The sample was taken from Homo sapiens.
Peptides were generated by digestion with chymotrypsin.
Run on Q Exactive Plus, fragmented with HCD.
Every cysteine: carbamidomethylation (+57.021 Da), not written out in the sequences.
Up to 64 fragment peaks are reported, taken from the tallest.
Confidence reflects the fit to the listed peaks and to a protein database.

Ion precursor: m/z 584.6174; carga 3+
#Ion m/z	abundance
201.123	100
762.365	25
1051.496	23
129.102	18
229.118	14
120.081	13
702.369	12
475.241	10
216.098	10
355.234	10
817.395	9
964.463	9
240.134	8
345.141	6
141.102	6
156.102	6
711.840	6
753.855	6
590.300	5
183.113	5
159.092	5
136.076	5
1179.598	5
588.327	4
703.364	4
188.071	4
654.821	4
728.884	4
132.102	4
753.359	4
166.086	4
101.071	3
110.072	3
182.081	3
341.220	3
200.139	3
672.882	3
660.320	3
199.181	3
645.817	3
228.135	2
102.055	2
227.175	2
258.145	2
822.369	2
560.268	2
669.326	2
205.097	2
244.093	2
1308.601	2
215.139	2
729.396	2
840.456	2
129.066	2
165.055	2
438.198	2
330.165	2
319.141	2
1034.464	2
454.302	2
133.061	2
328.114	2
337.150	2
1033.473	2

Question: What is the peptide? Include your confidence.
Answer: DITNEKSFDNIRNW
P(correct): 99%

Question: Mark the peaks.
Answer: {"102.055": "immonium E", "120.081": "immonium F", "159.092": "immonium W", "200.139": "internal NI-CO", "201.123": "a_2", "205.097": "y_1", "215.139": "internal IT", "216.098": "internal TN", "228.135": "internal NI", "229.118": "b_2", "240.134": "internal EK-H2O", "244.093": "internal NE", "258.145": "internal EK", "319.141": "y_2", "330.165": "b_3", "345.141": "internal TNE", "475.241": "y_3", "588.327": "y_4", "590.300": "y_9++", "645.817": "y_10-H2O++", "654.821": "y_10++", "702.369": "y_5", "711.840": "y_11++", "753.359": "y_12-H2O++", "753.855": "y_12-NH3++", "762.365": "y_12++", "817.395": "y_6", "964.463": "y_7", "1034.464": "y_8-NH3", "1051.496": "y_8", "1179.598": "y_9"}

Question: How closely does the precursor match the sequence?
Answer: Calculated m/z: 584.6164; error: +1.7 ppm.